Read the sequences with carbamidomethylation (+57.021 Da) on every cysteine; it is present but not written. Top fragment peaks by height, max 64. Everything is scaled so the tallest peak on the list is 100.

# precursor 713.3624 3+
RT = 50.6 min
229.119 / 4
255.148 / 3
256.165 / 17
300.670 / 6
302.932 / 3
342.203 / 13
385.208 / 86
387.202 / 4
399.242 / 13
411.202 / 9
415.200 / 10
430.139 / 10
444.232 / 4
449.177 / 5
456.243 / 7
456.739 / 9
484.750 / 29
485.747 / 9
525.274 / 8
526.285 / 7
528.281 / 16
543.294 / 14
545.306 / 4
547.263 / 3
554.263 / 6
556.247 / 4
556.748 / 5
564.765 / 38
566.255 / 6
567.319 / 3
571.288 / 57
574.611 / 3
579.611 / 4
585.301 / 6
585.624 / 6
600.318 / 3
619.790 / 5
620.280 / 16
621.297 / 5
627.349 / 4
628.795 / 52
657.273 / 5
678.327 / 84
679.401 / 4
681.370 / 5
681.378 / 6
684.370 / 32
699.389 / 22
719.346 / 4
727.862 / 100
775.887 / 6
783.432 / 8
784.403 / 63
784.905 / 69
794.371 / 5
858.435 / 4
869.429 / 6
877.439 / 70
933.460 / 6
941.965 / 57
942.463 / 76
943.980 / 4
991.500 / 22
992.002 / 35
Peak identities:
  229.119 internal VE
  256.165 b2
  385.208 b3
  387.202 y3
  399.242 internal WIV
  415.200 internal VEW
  430.139 internal CGPD
  484.750 y9++
  525.274 internal PDVGR
  528.281 internal VEWI
  543.294 y4
  556.247 y10-NH3++
  556.748 y10-NH3++ M+1
  564.765 y10++
  571.288 b4
  585.301 y15+++
  600.318 y5
  619.790 y11-H2O++
  620.280 y11-NH3++
  628.795 y11++
  678.327 y12++
  681.378 y6-H2O
  684.370 b5
  699.389 y6
  719.346 y13-NH3++
  727.862 y13++
  775.887 y14-NH3++
  783.432 b6
  784.403 y14++
  784.905 y14++ M+1
  877.439 y15++
  933.460 y16-NH3++
  941.965 y16++
  942.463 y16++ M+1
  991.500 y17++
  992.002 y17++ M+1
Rank 1: [Carbamyl]-LVEWIVVQCGPDVGRPDR, probability 90%
Chemical formula: C93H148N28O28S
Monoisotopic mass: 2137.0739 Da
Mass error: -4.0 ppm
Matched intensity: 87%
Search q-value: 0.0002
Measured neutral mass: 2137.065 Da
Residues whose order the peaks leave open: G10-D12, P16-R18

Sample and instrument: The origin of the sample is Ovis aries. The enzyme used for digestion was trypsin. What were the spectra measured on? timsTOF Pro.